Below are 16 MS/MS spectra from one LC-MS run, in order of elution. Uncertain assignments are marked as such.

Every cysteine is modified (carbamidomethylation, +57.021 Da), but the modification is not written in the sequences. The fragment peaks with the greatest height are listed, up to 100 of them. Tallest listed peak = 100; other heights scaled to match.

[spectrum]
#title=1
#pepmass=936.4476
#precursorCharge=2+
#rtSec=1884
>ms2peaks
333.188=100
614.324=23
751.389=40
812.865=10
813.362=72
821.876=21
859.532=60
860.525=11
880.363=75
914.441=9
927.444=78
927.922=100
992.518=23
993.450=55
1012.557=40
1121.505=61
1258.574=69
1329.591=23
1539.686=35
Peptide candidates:
1. TKQGQAHQISSEEDASR, probability 0.90
Order taken from the database: T1-K2, Q3-Q5, S10-D14, A15-R17
Annotation: {"333.19": "y3", "880.36": "y8", "993.45": "y9", "1121.51": "y10", "1258.57": "y11", "1329.59": "y12", "821.88": "y15(2+)", "614.32": "b6", "751.39": "b7", "992.52": "b9", "1539.69": "b14", "812.87": "y15-H2O(2+)", "813.36": "y15-NH3(2+)", "927.44": "parent-H2O(2+)", "927.92": "parent-NH3(2+)"}

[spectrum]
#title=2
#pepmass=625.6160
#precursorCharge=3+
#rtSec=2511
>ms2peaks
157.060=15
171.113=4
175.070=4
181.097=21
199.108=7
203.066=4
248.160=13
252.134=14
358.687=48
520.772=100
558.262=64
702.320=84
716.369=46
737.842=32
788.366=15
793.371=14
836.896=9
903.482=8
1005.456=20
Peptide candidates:
1. SDPTAPDSVSSDPDNKSR, probability 0.90
Order taken from the database: S1-D2, P6-V9, S10-D12, P13-R18
Annotation: {"716.37": "y6", "358.69": "y6(2+)", "1005.46": "y9", "702.32": "y13(2+)", "737.84": "y14(2+)", "788.37": "y15(2+)", "836.90": "y16(2+)", "558.26": "y16(3+)", "203.07": "b2", "175.07": "a2", "171.11": "int. PT-CO", "181.10": "int. PT-H2O", "199.11": "int. PT"}

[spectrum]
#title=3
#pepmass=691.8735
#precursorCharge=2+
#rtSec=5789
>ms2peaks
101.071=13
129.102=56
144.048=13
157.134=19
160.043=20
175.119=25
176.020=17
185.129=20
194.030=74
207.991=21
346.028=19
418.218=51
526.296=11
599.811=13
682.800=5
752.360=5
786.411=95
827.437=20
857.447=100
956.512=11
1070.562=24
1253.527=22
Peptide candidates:
1. ALQNVAPSQLADR, probability 0.99
Order taken from the database: A1-L2, P7-D12
Annotation: {"175.12": "y1", "786.41": "y7", "857.45": "y8", "956.51": "y9", "1070.56": "y10", "599.81": "y11(2+)", "185.13": "b2", "526.30": "b5", "157.13": "a2", "101.07": "immonium Q"}

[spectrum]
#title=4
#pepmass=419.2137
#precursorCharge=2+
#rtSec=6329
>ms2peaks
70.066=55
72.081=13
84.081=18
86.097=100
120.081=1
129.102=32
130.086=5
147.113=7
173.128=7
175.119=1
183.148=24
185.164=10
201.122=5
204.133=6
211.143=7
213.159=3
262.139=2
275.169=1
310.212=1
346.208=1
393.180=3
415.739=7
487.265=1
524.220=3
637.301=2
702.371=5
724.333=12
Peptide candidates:
1. ISLMMDK, probability 0.99
Order taken from the database: none
Annotation: {"147.11": "y1", "262.14": "y2", "393.18": "y3", "524.22": "y4", "637.30": "y5", "724.33": "y6", "201.12": "b2", "129.10": "y1-H2O", "130.09": "y1-NH3", "173.13": "a2", "84.08": "immonium K-NH3", "86.10": "immonium L/I"}

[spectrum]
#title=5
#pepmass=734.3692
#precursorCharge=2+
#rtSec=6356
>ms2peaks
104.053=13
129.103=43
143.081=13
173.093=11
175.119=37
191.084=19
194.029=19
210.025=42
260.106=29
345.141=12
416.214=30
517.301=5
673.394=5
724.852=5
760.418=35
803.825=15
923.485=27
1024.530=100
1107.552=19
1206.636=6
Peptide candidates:
1. ATDGVTYSGVEQLK, probability 0.99
Order taken from the database: A1-T2, D3-G4, G9-V10, E11-K14
Annotation: {"517.30": "y4", "673.39": "y6", "760.42": "y7", "923.49": "y8", "1024.53": "y9", "173.09": "b2", "345.14": "b4", "129.10": "y1-H2O"}

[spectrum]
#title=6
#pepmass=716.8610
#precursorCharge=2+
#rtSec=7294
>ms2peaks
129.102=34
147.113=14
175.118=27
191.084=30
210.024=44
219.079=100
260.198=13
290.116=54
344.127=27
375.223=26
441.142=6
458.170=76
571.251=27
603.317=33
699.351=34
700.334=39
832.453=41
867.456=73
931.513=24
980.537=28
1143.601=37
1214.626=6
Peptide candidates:
1. M(ox)AAYIGLTQYSAK, probability 0.90
Order taken from the database: M1-A2, G6-A12
Annotation: {"147.11": "y1", "867.46": "y8", "980.54": "y9", "1143.60": "y10", "1214.63": "y11", "219.08": "b2", "290.12": "b3", "129.10": "y1-H2O", "191.08": "a2"}

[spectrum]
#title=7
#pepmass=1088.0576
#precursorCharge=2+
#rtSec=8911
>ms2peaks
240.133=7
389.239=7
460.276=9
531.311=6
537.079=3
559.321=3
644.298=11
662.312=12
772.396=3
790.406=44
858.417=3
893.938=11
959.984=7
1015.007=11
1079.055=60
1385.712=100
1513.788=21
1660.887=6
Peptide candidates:
1. EKGEAFKPLNEAQAMAALEK, probability 0.90
Order taken from the database: E1-A5, P8-A14, L18-E19
Annotation: {"389.24": "y3", "460.28": "y4", "531.31": "y5", "1385.71": "y13", "1660.89": "y15", "662.31": "b6", "790.41": "b7", "1513.79": "b14", "858.42": "b16(2+)", "893.94": "b17(2+)", "1015.01": "b19(2+)", "240.13": "b2-H2O", "644.30": "b6-H2O", "772.40": "b7-H2O", "1079.06": "parent-H2O(2+)"}

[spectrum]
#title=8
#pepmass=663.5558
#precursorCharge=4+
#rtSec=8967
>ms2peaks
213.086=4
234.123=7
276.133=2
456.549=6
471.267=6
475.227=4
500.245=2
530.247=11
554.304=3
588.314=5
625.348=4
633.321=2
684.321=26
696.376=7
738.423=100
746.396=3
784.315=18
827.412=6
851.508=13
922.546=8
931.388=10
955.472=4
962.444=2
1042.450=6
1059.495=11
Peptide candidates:
1. NFQQHCVAGIEPDAEQMAAHLER, probability 0.90
Order taken from the database: N1-G9, I10-E11, P12-E15, H20-R23
Annotation: {"554.30": "y4", "696.38": "y6", "827.41": "y7", "955.47": "y8", "684.32": "y12(2+)", "456.55": "y12(3+)", "1042.45": "b9", "234.12": "a2"}

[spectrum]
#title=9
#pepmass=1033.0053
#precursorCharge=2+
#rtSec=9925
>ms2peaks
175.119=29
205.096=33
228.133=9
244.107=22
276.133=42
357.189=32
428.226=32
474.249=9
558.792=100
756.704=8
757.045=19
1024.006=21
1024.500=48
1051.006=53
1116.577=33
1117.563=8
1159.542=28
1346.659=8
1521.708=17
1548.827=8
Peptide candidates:
1. GWLAVSGYDVQMGARPMAR, probability 0.90
Order taken from the database: G1-W2, V5-D9, V10-R15, P16-A18
Annotation: {"175.12": "y1", "474.25": "y4", "1116.58": "y10", "558.79": "y10(2+)", "244.11": "b2", "357.19": "b3", "428.23": "b4", "1159.54": "b11-NH3", "1024.01": "parent-H2O(2+)", "1024.50": "parent-NH3(2+)", "228.13": "int. VQ"}

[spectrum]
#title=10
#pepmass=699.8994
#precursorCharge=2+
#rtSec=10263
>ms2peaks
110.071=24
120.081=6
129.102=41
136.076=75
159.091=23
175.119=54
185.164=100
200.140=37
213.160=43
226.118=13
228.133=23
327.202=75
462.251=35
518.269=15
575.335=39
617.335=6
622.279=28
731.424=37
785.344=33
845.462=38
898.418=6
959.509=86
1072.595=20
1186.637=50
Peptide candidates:
1. IVNLNNGVLGMVR, probability 0.99
Order taken from the database: I1-V2, G7-V8, G10-V12
Annotation: {"175.12": "y1", "462.25": "y4", "575.34": "y5", "731.42": "y7", "845.46": "y8", "959.51": "y9", "1072.60": "y10", "1186.64": "y11", "213.16": "b2", "327.20": "b3", "185.16": "a2", "200.14": "int. NL-CO", "228.13": "int. NL"}

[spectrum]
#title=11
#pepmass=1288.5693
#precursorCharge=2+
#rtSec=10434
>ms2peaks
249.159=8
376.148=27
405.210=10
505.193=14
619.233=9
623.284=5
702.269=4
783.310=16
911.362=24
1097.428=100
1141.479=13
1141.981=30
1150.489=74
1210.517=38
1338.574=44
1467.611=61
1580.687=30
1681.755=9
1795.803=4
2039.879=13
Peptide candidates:
1. IYPYDENTLEQLGEQCSMTER, probability 0.99
Order taken from the database: I1-Y2, P3-Y4, D5-E6, G13-E14, S17-M18, T19-R21
Annotation: {"405.21": "y3", "623.28": "y5", "783.31": "y6", "911.36": "y7", "1097.43": "y9", "1210.52": "y10", "1338.57": "y11", "1467.61": "y12", "1580.69": "y13", "1681.76": "y14", "1795.80": "y15", "2039.88": "y17", "1150.49": "y19(2+)", "1141.48": "y19-H2O(2+)", "1141.98": "y19-NH3(2+)", "249.16": "a2", "376.15": "int. PYD", "505.19": "int. PYDE", "619.23": "int. PYDEN"}

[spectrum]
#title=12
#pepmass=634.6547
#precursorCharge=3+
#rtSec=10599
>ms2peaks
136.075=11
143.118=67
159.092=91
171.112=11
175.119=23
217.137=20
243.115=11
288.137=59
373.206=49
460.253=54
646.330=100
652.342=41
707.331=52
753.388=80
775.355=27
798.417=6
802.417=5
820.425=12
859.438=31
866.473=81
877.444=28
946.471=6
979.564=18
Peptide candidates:
1. GLHYLDVGTSGGVWGLDR, probability 0.99
Order taken from the database: G1-L2, H3-V7, G8-T9, G15-D17
Annotation: {"175.12": "y1", "460.25": "y4", "646.33": "y5", "373.21": "y6(2+)", "802.42": "y7", "859.44": "y8", "946.47": "y9", "171.11": "b2", "798.42": "b7", "143.12": "a2", "136.08": "immonium Y", "159.09": "immonium W"}
Apparently also in the isolation window: GVMILTGYLGSR [z=2] - b3 288.14, y6 652.34, y7 753.39, y8 866.47

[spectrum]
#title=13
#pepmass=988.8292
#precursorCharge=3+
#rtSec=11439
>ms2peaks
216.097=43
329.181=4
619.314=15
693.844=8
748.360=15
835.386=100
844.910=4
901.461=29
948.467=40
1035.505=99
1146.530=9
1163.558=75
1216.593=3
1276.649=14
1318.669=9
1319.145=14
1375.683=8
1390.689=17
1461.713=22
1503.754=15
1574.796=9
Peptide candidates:
1. SQLGAVQNRFDSTVANLQSISENSTAAR, probability 0.90
Order taken from the database: S1-Q2, G4-D11, S12-V14, N23-R28
Annotation: {"619.31": "y6", "748.36": "y7", "835.39": "y8", "948.47": "y9", "1035.51": "y10", "1163.56": "y11", "1276.65": "y12", "1390.69": "y13", "1461.71": "y14", "1318.67": "y25(2+)", "216.10": "b2", "329.18": "b3", "1216.59": "b11", "1503.75": "b14", "1574.80": "b15", "844.91": "b16(2+)", "901.46": "b17(2+)", "1146.53": "y11-NH3", "693.84": "b13-H2O(2+)"}

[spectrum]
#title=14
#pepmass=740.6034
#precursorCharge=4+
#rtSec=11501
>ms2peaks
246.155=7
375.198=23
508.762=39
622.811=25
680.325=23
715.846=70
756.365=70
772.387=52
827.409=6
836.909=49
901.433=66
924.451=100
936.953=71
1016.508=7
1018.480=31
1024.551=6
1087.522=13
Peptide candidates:
1. ADRLANDPAYAEELADLDQRIEDEAR, probability 0.90
Order taken from the database: A1-D7, P8-A9, L17-D18, Q19-D23, A25-R26
Annotation: {"246.16": "y2", "375.20": "y3", "1016.51": "y8", "508.76": "y8(2+)", "622.81": "y10(2+)", "680.33": "y11(2+)", "715.85": "y12(2+)", "772.39": "y13(2+)", "836.91": "y14(2+)", "901.43": "y15(2+)", "936.95": "y16(2+)", "1018.48": "y17(2+)", "756.37": "b7", "924.45": "b9", "1087.52": "b10"}

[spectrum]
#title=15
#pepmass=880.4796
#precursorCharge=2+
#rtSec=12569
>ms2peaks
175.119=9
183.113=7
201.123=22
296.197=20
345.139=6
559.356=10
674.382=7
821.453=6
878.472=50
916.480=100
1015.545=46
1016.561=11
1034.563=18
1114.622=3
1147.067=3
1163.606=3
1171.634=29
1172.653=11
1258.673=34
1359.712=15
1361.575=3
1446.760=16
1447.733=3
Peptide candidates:
1. VTLSTSGVVPMIDELAK, probability 0.99
Order taken from the database: V1-T2, P10-K17
Annotation: {"916.48": "y8", "1015.55": "y9", "1114.62": "y10", "1171.63": "y11", "1258.67": "y12", "1359.71": "y13", "1446.76": "y14", "201.12": "b2", "183.11": "b2-H2O", "296.20": "b3-H2O"}

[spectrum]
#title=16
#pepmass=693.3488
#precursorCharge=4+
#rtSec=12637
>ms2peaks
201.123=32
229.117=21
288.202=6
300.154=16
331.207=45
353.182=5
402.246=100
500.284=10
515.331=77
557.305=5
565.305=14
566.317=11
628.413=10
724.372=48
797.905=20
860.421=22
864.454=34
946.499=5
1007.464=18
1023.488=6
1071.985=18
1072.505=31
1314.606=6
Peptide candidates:
1. AIREGFADYYQKPMDLDELLAGVR, probability 0.65
2. ALREGFADYYQKPMDLDELLAGVR, probability 0.25
Mass alone cannot separate the I and L versions.
Annotation (first sequence): {"331.21": "y3", "402.25": "y4", "515.33": "y5", "628.41": "y6", "860.42": "b8", "1023.49": "b9", "1314.61": "b11", "1007.46": "b17(2+)", "1071.99": "b18(2+)", "201.12": "int. DL-CO", "229.12": "int. DL"}

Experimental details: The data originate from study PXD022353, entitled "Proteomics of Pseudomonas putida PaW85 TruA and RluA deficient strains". The sample under study is from Pseudomonas putida KT2440. Recorded for this sample: strain: PaW85 (KT2440 isogenic); material: whole cells; genotype: wild type; medium: M9 glucose + casamino acids; time: mid-log phase. The protease used was trypsin. Mass spectrometer used: LTQ Orbitrap XL.